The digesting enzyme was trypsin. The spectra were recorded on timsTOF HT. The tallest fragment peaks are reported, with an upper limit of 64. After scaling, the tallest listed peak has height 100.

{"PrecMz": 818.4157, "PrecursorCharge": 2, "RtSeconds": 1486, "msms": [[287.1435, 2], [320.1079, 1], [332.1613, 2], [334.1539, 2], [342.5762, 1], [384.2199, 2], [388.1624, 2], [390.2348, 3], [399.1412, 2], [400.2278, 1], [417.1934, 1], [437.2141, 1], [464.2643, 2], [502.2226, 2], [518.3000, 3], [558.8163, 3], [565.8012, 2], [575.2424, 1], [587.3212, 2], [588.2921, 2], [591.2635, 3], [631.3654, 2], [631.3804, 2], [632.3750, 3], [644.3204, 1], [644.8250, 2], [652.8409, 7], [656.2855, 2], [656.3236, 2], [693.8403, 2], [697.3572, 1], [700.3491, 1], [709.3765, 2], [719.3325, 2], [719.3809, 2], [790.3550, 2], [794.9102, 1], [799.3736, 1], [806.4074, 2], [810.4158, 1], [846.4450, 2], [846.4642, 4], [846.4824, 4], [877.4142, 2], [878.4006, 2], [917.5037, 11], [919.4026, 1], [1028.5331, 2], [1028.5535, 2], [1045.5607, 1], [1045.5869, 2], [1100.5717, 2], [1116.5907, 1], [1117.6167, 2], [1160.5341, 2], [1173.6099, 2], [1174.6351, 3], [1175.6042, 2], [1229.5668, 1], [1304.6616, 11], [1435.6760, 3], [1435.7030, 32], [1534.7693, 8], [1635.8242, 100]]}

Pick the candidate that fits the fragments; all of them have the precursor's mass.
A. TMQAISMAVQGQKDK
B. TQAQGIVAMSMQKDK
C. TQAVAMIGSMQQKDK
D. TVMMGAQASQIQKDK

D. How many b and y ions match? 3 for A, 3 for B, 3 for C and 17 for D.

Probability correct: 0.99
Fragment ions:
390.2348 → y(3)
518.3000 → y(4)
631.3804 → y(5)
846.4642 → y(7)
917.5037 → y(8)
1045.5607 → y(9)
1116.5907 → y(10)
1173.6099 → y(11)
587.3212 → y(11)^2
1304.6616 → y(12)
652.8409 → y(12)^2
1435.7030 → y(13)
1534.7693 → y(14)
332.1613 → b(3)
591.2635 → b(6)
719.3325 → b(7)
790.3550 → b(8)
1028.5331 → y(9)-NH3
644.3204 → y(12)-NH3^2
502.2226 → b(5)-H2O
1229.5668 → b(12)-NH3
1635.8242 → prec
320.1079 → internal MMG
388.1624 → internal MGAQ
644.8250 → y(12)-NH3^2 iso1